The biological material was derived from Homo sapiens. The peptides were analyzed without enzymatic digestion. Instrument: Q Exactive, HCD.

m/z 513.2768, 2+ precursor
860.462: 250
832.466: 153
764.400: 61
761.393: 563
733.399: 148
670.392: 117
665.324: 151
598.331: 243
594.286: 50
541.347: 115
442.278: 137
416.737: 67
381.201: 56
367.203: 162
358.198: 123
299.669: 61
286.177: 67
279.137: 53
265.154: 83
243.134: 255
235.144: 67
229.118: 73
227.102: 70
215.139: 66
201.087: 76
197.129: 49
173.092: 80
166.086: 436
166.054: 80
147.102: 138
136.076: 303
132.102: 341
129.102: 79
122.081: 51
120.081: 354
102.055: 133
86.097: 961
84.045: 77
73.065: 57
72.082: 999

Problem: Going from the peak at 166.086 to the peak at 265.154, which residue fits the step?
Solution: With a residue mass of 99.068, valine (V) matches the gap of 99.068.

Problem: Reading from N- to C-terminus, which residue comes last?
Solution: Phenylalanine, written F.

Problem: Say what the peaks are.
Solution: 72.082 -> V immonium; 84.045 -> E-H2O immonium; 86.097 -> L/I immonium; 102.055 -> E immonium; 120.081 -> F immonium; 136.076 -> Y immonium; 166.086 -> y1; 173.092 -> a2; 201.087 -> b2; 265.154 -> y2; 299.669 -> b5^2+; 381.201 -> b6^2+; 598.331 -> b5; 733.399 -> a6; 761.393 -> b6; 832.466 -> a7; 860.462 -> b7

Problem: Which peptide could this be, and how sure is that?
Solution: AERLQYVF, almost certain, 99%

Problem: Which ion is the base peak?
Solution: m/z: 72.082 | Ion: V immonium | Description: the immonium ion of valine

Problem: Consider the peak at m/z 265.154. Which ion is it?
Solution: At m/z 265.154 the ion is y2, which denotes the last 2 residues (VF), charge 1+.

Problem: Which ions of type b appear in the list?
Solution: b2, b5, b6 and b7.